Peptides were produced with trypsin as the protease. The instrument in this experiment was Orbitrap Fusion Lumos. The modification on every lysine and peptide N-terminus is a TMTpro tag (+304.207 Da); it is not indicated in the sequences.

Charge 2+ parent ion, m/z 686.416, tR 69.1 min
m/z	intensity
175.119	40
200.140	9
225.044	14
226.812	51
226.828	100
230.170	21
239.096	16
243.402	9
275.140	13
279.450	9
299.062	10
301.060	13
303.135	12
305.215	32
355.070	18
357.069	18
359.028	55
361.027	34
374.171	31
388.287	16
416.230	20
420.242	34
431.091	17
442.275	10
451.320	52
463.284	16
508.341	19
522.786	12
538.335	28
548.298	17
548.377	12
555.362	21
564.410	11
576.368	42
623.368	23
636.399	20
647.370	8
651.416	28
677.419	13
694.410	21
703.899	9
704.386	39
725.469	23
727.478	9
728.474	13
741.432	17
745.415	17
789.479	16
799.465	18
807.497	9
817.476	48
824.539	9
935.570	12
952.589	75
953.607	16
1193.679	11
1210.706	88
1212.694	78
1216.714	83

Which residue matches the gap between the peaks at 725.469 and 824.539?
Observed difference: 99.070. Matching residue: valine (V). Residue mass: 99.068.

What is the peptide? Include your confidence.
DQVGIPALVR
Assignment confidence: 99%

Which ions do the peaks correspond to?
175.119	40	y1
200.140	9	unassigned
225.044	14	unassigned
226.812	51	unassigned
226.828	100	unassigned
230.170	21	unassigned
239.096	16	unassigned
243.402	9	unassigned
275.140	13	unassigned
279.450	9	unassigned
299.062	10	unassigned
301.060	13	unassigned
303.135	12	unassigned
305.215	32	cleaved tag
355.070	18	unassigned
357.069	18	unassigned
359.028	55	unassigned
361.027	34	unassigned
374.171	31	unassigned
388.287	16	unassigned
416.230	20	unassigned
420.242	34	b1
431.091	17	unassigned
442.275	10	unassigned
451.320	52	unassigned
463.284	16	unassigned
508.341	19	unassigned
522.786	12	unassigned
538.335	28	y5-NH3
548.298	17	b2
548.377	12	unassigned
555.362	21	y5
564.410	11	unassigned
576.368	42	unassigned
623.368	23	unassigned
636.399	20	unassigned
647.370	8	b3
651.416	28	y6-NH3
677.419	13	precursor-H2O++
694.410	21	unassigned
703.899	9	unassigned
704.386	39	b4
725.469	23	y7
727.478	9	unassigned
728.474	13	unassigned
741.432	17	unassigned
745.415	17	unassigned
789.479	16	a5
799.465	18	b5-H2O
807.497	9	unassigned
817.476	48	b5
824.539	9	y8
935.570	12	y9-NH3
952.589	75	y9
953.607	16	unassigned
1193.679	11	unassigned
1210.706	88	unassigned
1212.694	78	unassigned
1216.714	83	unassigned

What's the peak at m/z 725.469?
m/z 725.469 is due to y7, that is, the last 7 residues (GIPALVR), charge 1+.